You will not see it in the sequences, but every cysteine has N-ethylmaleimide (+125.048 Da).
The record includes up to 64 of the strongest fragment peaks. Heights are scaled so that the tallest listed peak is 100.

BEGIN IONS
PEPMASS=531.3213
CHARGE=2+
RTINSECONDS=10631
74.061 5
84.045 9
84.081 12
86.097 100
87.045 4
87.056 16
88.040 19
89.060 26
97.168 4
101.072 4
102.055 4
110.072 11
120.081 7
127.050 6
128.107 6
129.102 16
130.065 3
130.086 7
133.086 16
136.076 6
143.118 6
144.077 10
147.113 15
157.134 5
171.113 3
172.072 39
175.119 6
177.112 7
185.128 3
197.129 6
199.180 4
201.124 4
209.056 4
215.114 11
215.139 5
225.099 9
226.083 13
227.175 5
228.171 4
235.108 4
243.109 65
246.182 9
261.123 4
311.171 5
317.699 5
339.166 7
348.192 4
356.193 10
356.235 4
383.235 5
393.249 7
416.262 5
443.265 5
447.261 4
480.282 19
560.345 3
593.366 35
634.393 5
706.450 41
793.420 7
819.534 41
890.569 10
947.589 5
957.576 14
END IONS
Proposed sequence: NGALLLSFVK
How sure: 99%
PTMs: none; Elemental formula: C50H84N12O13; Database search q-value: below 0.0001; From protein: Protein purity of essence (poe, Q9VLT5)
Fragment assignments: immonium K-NH3 = 84.081 | immonium L/I = 86.097 | a1 = 87.056 | immonium F = 120.081 | y1-H2O = 129.102 | y1-NH3 = 130.086 | a2 = 144.077 | y1 = 147.113 | internal AL-CO = 157.134 | b2 = 172.072 | internal AL = 185.128 | internal LL-CO = 199.180 | internal LS = 201.124 | a3 = 215.114 | b3-H2O = 225.099 | b3-NH3 = 226.083 | internal LL = 227.175 | y2-H2O = 228.171 | internal SF = 235.108 | b3 = 243.109 | y2 = 246.182 | b4-NH3 = 339.166 | internal LSF = 348.192 | b4 = 356.193 | y3 = 393.249 | internal LSFV = 447.261 | y4 = 480.282 | y5 = 593.366 | y6 = 706.450 | y7 = 819.534 | y8 = 890.569 | y9 = 947.589

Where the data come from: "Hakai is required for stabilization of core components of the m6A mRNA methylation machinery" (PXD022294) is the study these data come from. The sample material stems from Drosophila melanogaster. Recorded for this sample: strain: S2R+; material: cells; genotype: control knockdown (lacZ dsRNA). Enzyme: trypsin. Setup: Q Exactive Plus, HCD.